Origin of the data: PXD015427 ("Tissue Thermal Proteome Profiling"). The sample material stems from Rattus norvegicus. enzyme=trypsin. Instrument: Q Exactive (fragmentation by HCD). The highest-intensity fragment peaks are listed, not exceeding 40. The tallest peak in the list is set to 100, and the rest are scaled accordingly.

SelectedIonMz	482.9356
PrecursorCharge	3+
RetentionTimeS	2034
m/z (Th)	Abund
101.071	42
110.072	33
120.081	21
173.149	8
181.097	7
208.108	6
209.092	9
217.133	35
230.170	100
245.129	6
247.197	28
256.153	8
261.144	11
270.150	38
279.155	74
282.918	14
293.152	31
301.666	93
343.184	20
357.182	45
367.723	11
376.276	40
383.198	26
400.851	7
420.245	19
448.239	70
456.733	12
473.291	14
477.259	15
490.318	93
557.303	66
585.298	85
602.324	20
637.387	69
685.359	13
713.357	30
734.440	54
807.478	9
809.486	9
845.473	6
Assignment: [TMT6plex]-W[Dioxidation]HQPFNK[TMT6plex]
Estimated probability: 0.90
Could also be: none found
Elemental formula: C62[13C]8H101N15[15N]2O16; Calculated monoisotopic mass: 1445.7821 Da; Precursor mass error: +2.0 ppm; Backbone bonds with an ion: 6 of 6; Protein: Serpin family B member 9 (Serpinb9, A0A8I6A0T8); Species: Rattus norvegicus; Order taken from the database: none
Identified fragments: {"Imm-Q": 101.07, "Imm-H": 110.07, "Imm-F": 120.08, "internal-PF-28": 217.13, "cleaved tag": 230.17, "internal-PF": 245.13, "b2(2+)": 293.15, "b3(2+)": 357.18, "y4(2+)": 367.72, "y1": 376.28, "a1": 420.25, "b1": 448.24, "y2-17": 473.29, "prec-17(3+)": 477.26, "y2": 490.32, "a2": 557.30, "b2": 585.30, "y3": 637.39, "a3": 685.36, "b3": 713.36, "y4": 734.44, "y5-17": 845.47}